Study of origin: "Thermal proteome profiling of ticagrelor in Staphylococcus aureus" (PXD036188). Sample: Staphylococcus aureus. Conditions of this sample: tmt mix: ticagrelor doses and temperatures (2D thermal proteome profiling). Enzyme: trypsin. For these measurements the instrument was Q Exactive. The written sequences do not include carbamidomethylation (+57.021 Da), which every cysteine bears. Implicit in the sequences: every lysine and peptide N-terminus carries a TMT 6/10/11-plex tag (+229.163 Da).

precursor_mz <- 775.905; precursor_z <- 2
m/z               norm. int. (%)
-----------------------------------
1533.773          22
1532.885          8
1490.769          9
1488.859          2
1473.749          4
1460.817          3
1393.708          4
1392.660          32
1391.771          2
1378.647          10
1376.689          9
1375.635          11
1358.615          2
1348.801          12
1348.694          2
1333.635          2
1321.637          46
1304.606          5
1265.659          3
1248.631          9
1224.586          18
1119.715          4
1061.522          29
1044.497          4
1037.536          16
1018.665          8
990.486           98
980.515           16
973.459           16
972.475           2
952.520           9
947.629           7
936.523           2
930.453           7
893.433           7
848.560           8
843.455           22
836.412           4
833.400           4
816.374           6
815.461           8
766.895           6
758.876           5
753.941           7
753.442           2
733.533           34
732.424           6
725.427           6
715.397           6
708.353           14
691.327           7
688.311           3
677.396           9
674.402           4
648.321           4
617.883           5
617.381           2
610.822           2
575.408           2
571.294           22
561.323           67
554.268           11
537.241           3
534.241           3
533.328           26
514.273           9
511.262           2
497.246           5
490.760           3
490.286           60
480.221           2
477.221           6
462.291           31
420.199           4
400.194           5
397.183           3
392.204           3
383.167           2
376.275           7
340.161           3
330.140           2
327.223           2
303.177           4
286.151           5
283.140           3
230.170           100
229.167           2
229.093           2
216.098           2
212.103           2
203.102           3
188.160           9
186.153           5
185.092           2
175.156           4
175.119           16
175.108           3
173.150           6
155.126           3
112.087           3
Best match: PYAPGQHGPNQR
Probability correct: 0.99
PTMs: only the fixed ones
Cleavages seen: 10 of 11
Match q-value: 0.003
Residues whose order the peaks leave open: P9-N10
Peaks accounted for: [(175.12, "y1"), (303.18, "y2"), (514.27, "y4"), (571.29, "y5"), (708.35, "y6"), (836.41, "y7"), (893.43, "y8"), (990.49, "y9"), (1061.52, "y10"), (1224.59, "y11"), (327.22, "b1"), (490.29, "b2"), (561.32, "b3"), (715.40, "b5"), (843.46, "b6"), (980.52, "b7"), (490.76, "b7++"), (1037.54, "b8"), (1248.63, "b10"), (1376.69, "b11"), (286.15, "y2-NH3"), (400.19, "y3-NH3"), (497.25, "y4-NH3"), (554.27, "y5-NH3"), (691.33, "y6-NH3"), (973.46, "y9-NH3"), (1044.50, "y10-NH3"), (462.29, "a2"), (533.33, "a3"), (815.46, "a6"), (952.52, "a7"), (1348.69, "a11"), (766.90, "precursor-H2O++"), (212.10, "int(PN)"), (283.14, "int(PGQ)"), (340.16, "int(PNQ)"), (397.18, "int(GPNQ)"), (420.20, "int(PGQH)"), (477.22, "int(PGQHG)"), (112.09, "imm. R-NH3"), (230.17, "tag ion")]